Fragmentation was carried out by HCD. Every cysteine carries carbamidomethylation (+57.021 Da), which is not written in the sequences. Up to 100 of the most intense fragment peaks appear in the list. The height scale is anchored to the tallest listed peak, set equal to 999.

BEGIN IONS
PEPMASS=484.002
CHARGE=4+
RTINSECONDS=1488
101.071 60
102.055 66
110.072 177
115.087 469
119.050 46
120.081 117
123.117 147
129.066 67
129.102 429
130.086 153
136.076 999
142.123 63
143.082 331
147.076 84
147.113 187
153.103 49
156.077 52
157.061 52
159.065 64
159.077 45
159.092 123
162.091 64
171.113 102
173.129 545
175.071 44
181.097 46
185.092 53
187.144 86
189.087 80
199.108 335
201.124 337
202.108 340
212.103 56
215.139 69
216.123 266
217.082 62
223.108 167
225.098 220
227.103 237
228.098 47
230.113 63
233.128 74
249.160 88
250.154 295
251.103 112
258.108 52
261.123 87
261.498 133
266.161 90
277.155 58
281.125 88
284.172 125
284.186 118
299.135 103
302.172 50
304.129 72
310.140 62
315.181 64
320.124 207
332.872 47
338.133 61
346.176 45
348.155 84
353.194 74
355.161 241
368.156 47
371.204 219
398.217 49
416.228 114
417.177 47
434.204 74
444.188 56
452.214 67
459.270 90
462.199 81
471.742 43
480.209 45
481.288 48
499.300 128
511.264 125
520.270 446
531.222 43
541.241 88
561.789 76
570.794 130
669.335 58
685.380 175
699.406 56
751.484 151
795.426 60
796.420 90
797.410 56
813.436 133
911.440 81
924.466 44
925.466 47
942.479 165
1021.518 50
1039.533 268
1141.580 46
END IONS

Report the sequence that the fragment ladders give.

At charge 4+, a precursor m/z of 484.002 gives a neutral mass of 1931.979 Da.

The y series is read from the C-terminus and starts from water plus a proton (19.018):
y1 147.113: +128.095 = K
y2 284.172: +137.059 = H
y3 371.204: +87.032 = S
y4 499.300: +128.096 = K
y5 685.380: +186.080 = W
y6 813.436: +128.056 = Q
y7 942.479: +129.043 = E
y8 1039.533: +97.054 = P
Subtract the last y ion from the whole peptide (MH+): 893.45 = a gap of unknown composition

b ladder (N-terminus first), start = proton (1.007):
b2 143.082: +142.075 = a mass that would fit A + A
b3 230.113: +87.031 = S
b5 480.209: +250.096 = maybe S + Y; order not shown

Given the precursor mass, the b ion at 480.209 and the y ion at 1039.533 break bonds that are 414.25 apart: a gap of unknown composition

That gives <142.075>S<250.096><414.25>PEQWKSHK; these steps do not settle the rest.

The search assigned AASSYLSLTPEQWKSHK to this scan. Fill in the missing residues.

142.075 = AA (calculated 142.074)
250.096 = SY (calculated 250.095)
414.25 = LSLT (calculated 414.248)
Whole peptide: calculated 1931.974 Da, measured 1931.979.

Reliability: very high, 99%
Matched peaks:
* 101.071 = immonium Q
* 102.055 = immonium E
* 110.072 = immonium H
* 115.087 = a2
* 129.102 = y1-H2O
* 130.086 = y1-NH3
* 136.076 = immonium Y
* 143.082 = b2
* 147.076 = SS-CO internal
* 147.113 = y1
* 157.061 = SS-H2O internal
* 159.077 = AS internal
* 159.092 = immonium W
* 171.113 = TP-CO internal
* 173.129 = LS-CO internal
* 175.071 = SS internal
* 181.097 = TP-H2O internal
* 187.144 = LT-CO internal
* 199.108 = TP internal
* 201.124 = LS internal
* 212.103 = b3-H2O
* 215.139 = LT internal
* 223.108 = SY-CO internal
* 225.098 = SH internal
* 227.103 = PE internal
* 230.113 = b3
* 249.160 = YL-CO internal
* 250.154 = y4^2
* 251.103 = SY internal
* 258.108 = EQ internal
* 266.161 = y2-H2O
* 277.155 = YL internal
* 284.172 = y2
* 299.135 = b4-H2O
* 302.172 = SLT internal
* 315.181 = WK internal
* 320.124 = SSY-H2O internal
* 338.133 = SSY internal
* 353.194 = y3-H2O
* 355.161 = PEQ internal
* 371.204 = y3
* 398.217 = y6-H2O^2
* 444.188 = EQW internal
* 452.214 = a5
* 462.199 = b5-H2O
* 471.742 = y7^2
* 480.209 = b5
* 481.288 = y4-H2O
* 499.300 = y4
* 511.264 = y8-H2O^2
* 520.270 = y8^2
* 541.241 = PEQW internal
* 561.789 = y9-H2O^2
* 570.794 = y9^2
* 669.335 = PEQWK internal
* 685.380 = y5
* 795.426 = y6-H2O
* 813.436 = y6
* 924.466 = y7-H2O
* 925.466 = y7-H2O+i
* 942.479 = y7
* 1021.518 = y8-H2O
* 1039.533 = y8